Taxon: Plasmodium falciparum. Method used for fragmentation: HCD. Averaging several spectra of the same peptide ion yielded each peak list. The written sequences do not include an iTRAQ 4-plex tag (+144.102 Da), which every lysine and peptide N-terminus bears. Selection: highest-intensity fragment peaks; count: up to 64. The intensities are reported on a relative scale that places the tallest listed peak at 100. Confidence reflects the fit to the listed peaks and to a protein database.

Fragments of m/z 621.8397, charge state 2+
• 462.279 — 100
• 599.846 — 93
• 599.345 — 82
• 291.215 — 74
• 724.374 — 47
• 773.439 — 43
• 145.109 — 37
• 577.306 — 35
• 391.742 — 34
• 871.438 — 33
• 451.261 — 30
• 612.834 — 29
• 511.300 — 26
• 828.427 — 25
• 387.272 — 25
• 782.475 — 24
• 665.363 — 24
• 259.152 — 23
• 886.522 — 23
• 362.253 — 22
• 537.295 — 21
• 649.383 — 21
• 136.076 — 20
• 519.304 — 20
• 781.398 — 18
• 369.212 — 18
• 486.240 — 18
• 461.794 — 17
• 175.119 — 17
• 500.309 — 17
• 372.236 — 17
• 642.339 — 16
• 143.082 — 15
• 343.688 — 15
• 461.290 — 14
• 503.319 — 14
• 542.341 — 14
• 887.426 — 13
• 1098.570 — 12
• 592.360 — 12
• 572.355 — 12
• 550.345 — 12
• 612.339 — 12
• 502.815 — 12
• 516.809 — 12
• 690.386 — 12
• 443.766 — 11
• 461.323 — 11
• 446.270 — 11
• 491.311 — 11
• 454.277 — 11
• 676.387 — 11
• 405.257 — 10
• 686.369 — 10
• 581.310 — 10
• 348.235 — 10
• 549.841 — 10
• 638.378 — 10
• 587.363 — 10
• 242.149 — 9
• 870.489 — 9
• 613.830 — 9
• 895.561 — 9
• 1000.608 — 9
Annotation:
291.215  y1
405.257  y2
462.279  y3
577.306  y4
724.374  y5
871.438  y6
259.152  b1
372.236  b2
519.304  b3
781.398  b5
491.311  a3
612.834  parent-H2O++
145.109  tag ion
Interpretation: NIFFDGNK 99%
Mods: only the fixed ones | Monoisotopic mass: 1241.6648 Da